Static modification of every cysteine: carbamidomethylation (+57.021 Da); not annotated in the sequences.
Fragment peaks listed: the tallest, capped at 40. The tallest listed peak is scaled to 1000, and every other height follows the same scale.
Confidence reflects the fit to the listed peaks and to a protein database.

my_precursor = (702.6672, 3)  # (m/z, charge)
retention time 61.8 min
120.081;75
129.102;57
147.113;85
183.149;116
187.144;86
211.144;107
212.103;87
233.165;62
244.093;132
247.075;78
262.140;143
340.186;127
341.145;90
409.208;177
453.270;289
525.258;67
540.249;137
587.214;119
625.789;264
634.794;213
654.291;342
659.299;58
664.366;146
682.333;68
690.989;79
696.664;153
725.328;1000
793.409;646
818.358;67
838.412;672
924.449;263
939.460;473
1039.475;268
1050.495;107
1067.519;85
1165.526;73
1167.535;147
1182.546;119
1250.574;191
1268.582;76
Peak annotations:
y6	725.328
y7	838.412
b7	793.409
y8	939.460
y5	654.291
b4	453.270
b9	1039.475
b8	924.449
b11-18	1250.574
y3	409.208
p-18^3	696.664
b10	1167.535
b6	664.366
y2	262.140
y4	540.249
internal-NE	244.093
internal-PIE	340.186
y10	1182.546
internal-PNEMD	587.214
a2	183.149
b2	211.144
y9-17	1050.495
internal-EPN	341.145
internal-PN	212.103
y1	147.113
y9	1067.519
internal-MD	247.075
b11	1268.582
Imm-F	120.081
y10-17	1165.526
y14-18^2	818.358
y9-18^2	525.258
y1-18	129.102
Proposed peptide: LPIEPNEMDQTLANMFDK (prob. 0.95)
Error: -0.5 ppm | Intensity explained: 89% | Bond coverage: 14 of 17 | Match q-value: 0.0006 | From protein: Condensin complex subunit dpy-26 (dpy-26, G5EGE9) | Protein's organism: Caenorhabditis elegans | Residues whose order the peaks leave open: L1-P2, I3-E4, P5-N6

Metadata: Sampled organism(s): Caenorhabditis elegans. Recorded for this sample: treatment: BS3 cross-linking; dose: 0.5 mM BS3; extract: in-gel trypsin digest of cross-linked bands. Digestion protease: trypsin. Note that the instrument was Orbitrap Ascend.